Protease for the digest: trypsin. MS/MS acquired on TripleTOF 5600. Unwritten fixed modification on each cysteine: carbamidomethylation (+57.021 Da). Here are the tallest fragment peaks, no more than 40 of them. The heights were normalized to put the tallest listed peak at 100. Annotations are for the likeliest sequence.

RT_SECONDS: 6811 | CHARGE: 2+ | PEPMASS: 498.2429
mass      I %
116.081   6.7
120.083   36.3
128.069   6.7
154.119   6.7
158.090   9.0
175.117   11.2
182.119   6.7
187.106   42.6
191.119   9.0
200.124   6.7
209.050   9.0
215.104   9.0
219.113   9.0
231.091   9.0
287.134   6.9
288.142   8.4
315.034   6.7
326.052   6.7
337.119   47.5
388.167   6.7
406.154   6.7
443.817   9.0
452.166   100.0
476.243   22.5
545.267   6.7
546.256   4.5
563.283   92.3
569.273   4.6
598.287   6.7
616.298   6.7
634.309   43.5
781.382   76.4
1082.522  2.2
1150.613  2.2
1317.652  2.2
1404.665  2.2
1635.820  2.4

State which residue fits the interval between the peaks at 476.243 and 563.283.
The residue mass of serine (S) is 87.032, which matches the gap of 87.040.

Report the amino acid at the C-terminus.
The residue is arginine (R).

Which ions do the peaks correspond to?
175.12 [y1], 476.24 [y4], 563.28 [y5], 634.31 [y6], 781.38 [y7], 215.10 [b2], 158.09 [y1-NH3], 287.13 [y2-NH3], 545.27 [y5-H2O], 546.26 [y5-NH3], 616.30 [y6-H2O], 187.11 [a2], 219.11 [FA internal], 120.08 [imm. F]

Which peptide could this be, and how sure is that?
DVFASATER
Confidence: confident, 99%

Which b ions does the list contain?
b2.

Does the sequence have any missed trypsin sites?
The peptide contains none.